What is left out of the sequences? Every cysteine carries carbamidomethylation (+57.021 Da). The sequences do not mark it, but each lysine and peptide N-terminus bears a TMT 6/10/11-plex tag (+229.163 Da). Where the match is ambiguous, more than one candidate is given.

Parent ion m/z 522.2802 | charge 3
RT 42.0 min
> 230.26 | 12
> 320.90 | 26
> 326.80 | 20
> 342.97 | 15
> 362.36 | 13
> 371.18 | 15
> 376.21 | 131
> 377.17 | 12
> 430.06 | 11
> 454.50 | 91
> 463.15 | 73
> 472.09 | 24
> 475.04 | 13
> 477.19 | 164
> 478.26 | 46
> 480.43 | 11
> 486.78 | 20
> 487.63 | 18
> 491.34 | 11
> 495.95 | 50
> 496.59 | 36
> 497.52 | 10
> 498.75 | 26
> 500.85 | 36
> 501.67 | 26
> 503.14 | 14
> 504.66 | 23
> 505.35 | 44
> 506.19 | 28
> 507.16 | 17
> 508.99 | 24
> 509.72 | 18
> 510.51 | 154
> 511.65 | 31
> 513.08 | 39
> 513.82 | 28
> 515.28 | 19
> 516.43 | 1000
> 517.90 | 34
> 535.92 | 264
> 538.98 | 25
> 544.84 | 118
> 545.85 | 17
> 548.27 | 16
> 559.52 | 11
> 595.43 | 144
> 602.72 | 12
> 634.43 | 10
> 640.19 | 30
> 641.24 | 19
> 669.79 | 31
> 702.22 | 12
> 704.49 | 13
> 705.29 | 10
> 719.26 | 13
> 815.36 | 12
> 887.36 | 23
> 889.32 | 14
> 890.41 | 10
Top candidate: SSDFGTTYTK
ID confidence: 0.90
Modified residues: only the fixed ones | Calculated mass: 1563.8186 Da | Matched intensity: 62% | Taxon: Mus musculus | Observed mass: 1563.819 Da | Residues the ladder does not order: S1-T7
Matched peaks: 376.21: y1 | 477.19: y2 | 640.19: y3 | 463.15: b7++ | 544.84: b8++ | 595.43: b9++ | 535.92: b8-H2O++ | 516.43: prec-H2O+++ | 377.17: y1 iso1 | 478.26: y2 iso1

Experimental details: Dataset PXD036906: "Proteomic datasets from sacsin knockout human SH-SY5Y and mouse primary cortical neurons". The sample comes from Mus musculus. The enzyme used for digestion was trypsin. Fragmentation method: CID. Low-resolution MS/MS; allow 0.5 m/z on fragment masses.